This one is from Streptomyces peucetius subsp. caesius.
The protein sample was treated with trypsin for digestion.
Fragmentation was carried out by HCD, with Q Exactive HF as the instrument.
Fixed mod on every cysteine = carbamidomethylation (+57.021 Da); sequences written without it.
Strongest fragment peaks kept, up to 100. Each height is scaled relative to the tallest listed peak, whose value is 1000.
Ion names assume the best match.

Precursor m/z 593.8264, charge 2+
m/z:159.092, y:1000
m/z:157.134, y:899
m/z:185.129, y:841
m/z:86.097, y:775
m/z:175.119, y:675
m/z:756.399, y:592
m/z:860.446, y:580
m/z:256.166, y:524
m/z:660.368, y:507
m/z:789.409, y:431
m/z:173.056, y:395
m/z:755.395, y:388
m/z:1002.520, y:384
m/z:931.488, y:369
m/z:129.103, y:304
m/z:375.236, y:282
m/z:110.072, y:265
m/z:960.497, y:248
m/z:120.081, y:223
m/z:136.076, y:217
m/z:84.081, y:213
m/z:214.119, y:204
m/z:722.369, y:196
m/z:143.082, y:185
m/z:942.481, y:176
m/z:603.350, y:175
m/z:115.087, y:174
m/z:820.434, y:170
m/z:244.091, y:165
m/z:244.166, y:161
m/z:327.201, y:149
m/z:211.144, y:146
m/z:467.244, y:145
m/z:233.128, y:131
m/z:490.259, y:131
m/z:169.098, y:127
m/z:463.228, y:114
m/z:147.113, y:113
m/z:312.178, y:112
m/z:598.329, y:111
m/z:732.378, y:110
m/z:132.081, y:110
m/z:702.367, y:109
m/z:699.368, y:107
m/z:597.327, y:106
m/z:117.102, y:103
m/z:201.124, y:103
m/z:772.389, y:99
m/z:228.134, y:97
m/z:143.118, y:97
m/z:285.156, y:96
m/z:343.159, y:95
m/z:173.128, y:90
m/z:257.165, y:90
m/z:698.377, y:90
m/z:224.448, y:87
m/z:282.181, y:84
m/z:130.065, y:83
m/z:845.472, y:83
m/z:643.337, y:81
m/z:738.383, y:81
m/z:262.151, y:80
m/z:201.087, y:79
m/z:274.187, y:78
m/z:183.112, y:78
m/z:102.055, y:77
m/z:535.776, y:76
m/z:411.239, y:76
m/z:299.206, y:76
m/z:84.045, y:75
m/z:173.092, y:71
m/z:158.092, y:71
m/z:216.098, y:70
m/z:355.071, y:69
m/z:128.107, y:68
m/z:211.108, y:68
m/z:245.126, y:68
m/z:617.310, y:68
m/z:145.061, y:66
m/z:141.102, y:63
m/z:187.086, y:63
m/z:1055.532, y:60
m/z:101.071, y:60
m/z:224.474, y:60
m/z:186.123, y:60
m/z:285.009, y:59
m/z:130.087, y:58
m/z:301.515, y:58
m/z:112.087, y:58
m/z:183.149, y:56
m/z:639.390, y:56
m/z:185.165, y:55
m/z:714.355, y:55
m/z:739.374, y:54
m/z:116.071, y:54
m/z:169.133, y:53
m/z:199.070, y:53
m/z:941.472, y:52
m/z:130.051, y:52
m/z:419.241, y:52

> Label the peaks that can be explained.
175.119 [y1], 262.151 [y2], 375.236 [y3], 490.259 [y4], 603.350 [y5], 660.368 [y6], 789.409 [y7], 860.446 [y8], 931.488 [y9], 1002.520 [y10], 185.129 [b2], 256.166 [b3], 327.201 [b4], 158.092 [y1-NH3], 245.126 [y2-NH3], 643.337 [y6-NH3], 772.389 [y7-NH3], 157.134 [a2], 299.206 [a4], 115.087 [int. AA-CO], 143.082 [int. AA], 173.092 [int. AE-CO], 173.128 [int. LS-CO], 183.112 [int. LS-H2O], 201.087 [int. AE], 201.124 [int. LS], 214.119 [int. AAA], 343.159 [int. AAAE], 84.045 [imm E-H2O], 86.097 [imm L/I], 102.055 [imm E], 112.087 [imm R-NH3]

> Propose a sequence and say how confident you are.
{"ALAAAEGLDLSR": "99%"}
Likely interfering peptide: DGAWGTWVHR, charge 2, m/z 592.78; its peaks: 173.056 [b2], 244.091 [b3], 312.178 [y2], 597.327 [y4], 698.377 [y5], 755.395 [y6], 941.472 [y7]